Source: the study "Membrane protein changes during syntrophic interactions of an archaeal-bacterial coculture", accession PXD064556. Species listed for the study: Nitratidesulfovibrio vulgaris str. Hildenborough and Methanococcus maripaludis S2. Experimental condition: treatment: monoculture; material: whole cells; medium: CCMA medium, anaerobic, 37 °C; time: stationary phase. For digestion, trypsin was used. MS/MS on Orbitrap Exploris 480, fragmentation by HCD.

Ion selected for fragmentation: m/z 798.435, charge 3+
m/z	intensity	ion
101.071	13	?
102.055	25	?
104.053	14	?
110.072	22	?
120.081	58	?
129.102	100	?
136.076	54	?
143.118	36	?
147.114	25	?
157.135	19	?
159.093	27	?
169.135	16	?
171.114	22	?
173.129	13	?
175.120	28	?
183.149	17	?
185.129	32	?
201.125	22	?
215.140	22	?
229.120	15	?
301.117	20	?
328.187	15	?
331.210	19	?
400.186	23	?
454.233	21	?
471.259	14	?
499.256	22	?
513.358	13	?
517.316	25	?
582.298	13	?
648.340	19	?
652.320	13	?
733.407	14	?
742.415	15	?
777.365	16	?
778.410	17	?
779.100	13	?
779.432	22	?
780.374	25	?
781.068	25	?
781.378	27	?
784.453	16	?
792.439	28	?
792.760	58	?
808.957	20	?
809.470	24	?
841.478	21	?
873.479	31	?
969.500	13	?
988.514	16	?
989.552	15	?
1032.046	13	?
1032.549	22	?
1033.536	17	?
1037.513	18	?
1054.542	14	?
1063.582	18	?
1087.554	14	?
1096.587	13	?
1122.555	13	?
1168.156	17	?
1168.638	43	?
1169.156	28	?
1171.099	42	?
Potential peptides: not identified